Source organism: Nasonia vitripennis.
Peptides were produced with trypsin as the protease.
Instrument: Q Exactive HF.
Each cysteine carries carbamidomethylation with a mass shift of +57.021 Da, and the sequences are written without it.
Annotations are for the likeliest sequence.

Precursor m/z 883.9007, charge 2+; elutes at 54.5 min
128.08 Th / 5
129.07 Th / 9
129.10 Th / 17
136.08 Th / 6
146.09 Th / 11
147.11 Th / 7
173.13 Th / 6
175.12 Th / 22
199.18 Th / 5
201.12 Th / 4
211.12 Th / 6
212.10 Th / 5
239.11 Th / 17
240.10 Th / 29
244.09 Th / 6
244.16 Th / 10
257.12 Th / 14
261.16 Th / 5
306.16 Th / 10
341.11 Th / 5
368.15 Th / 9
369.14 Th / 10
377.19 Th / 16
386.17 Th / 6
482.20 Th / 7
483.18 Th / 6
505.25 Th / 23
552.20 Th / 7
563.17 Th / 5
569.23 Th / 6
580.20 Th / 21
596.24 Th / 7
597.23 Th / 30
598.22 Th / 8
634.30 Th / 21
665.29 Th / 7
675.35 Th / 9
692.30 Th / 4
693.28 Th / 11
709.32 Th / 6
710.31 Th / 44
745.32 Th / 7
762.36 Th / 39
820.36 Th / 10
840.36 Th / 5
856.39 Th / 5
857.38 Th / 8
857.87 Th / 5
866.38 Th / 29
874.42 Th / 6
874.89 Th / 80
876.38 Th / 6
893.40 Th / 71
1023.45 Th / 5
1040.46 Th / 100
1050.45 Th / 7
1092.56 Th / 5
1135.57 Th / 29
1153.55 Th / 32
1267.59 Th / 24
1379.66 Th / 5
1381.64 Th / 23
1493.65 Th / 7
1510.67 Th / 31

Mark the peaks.
| m/z | ion |
|---|---|
| 175.12 | y1 |
| 306.16 | y2 |
| 377.19 | y3 |
| 505.25 | y4 |
| 634.30 | y5 |
| 762.36 | y6 |
| 893.40 | y7 |
| 1040.46 | y8 |
| 1153.55 | y9 |
| 1267.59 | y10 |
| 1381.64 | y11 |
| 1510.67 | y12 |
| 257.12 | b2 |
| 386.17 | b3 |
| 876.38 | y7-NH3 |
| 1023.45 | y8-NH3 |
| 1493.65 | y12-NH3 |
| 239.11 | b2-H2O |
| 240.10 | b2-NH3 |
| 368.15 | b3-H2O |
| 369.14 | b3-NH3 |
| 482.20 | b4-H2O |
| 483.18 | b4-NH3 |
| 596.24 | b5-H2O |
| 597.23 | b5-NH3 |
| 709.32 | b6-H2O |
| 710.31 | b6-NH3 |
| 856.39 | b7-H2O |
| 857.38 | b7-NH3 |
| 874.89 | precursor-H2O++ |
| 244.09 | internal EN |

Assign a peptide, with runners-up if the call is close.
{"QQENNLFMQEQAMR": "99%"}

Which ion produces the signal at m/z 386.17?
The peak at m/z 386.17 is assigned to b3, which represents the first 3 residues (QQE), charge 1+.

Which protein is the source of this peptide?
RRM domain-containing protein (A0A7M7QUH8), residues 511 to 524 (not unique: other genes encoding it, 3).